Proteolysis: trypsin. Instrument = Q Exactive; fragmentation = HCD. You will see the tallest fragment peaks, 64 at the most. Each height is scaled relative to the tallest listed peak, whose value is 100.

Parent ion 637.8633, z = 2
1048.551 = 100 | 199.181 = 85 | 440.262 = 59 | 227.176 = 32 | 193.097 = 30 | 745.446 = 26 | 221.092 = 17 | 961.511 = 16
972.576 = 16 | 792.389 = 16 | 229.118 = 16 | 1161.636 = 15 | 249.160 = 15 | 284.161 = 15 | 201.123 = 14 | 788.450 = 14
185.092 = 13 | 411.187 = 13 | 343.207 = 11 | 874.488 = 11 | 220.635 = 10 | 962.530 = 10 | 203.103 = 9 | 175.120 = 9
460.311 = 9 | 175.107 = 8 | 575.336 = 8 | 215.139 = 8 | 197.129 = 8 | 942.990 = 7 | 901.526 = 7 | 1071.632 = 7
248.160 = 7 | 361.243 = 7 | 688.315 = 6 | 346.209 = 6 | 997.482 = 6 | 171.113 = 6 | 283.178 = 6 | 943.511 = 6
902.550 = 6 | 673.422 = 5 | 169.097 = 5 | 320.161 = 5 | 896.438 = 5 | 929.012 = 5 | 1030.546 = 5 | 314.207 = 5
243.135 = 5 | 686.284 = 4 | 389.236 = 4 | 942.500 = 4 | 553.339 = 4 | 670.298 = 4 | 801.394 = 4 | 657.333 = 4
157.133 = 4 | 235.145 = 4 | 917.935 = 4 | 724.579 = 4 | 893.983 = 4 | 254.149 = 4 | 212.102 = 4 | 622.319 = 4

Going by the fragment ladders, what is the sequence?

The precursor sits at m/z 637.8633 with charge 2+, so the neutral mass is 1273.712 Da.

y ladder, starting at 19.018 for water plus a proton, read from the C-terminus:
y2 248.160: +229.142 = a gap consistent with K + T
y3 361.243: +113.083 = L/I
y4 460.311: +99.068 = V
y5 575.336: +115.025 = D
y7 745.446: +170.110 = a gap consistent with A + V, or G + L/I
y8 874.488: +129.042 = E
y9 961.511: +87.023 = S
y10 1048.551: +87.040 = S
y11 1161.636: +113.085 = L/I
Final y -> MH+: 113.08 = L/I

b series, read from the N-terminus, beginning at a proton (1.007):
b2 227.176: +226.169 = perhaps L/I + L/I
b3 314.207: +87.031 = S

The steps fix LLSSE[170.110 Da]DVL[229.142 Da], where a mass stands for residues that they leave open. Any L could be I.

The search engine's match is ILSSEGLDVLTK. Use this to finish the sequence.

- GL: calculated 170.106, observed 170.110
- TK: calculated 229.143, observed 229.142
Calculated mass 1273.713 Da; observed 1273.712 Da.

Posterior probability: 0.99
Assignments: [(171.113, "internal GL"), (197.129, "internal LT-H2O"), (199.181, "a(2)+"), (201.123, "internal LS"), (215.139, "internal LT"), (227.176, "b(2)+"), (229.118, "internal LD"), (248.160, "y(2)+"), (314.207, "b(3)+"), (361.243, "y(3)+"), (460.311, "y(4)+"), (575.336, "y(5)+"), (745.446, "y(7)+"), (874.488, "y(8)+"), (943.511, "y(9)-H2O+"), (961.511, "y(9)+"), (1030.546, "y(10)-H2O+"), (1048.551, "y(10)+"), (1161.636, "y(11)+")]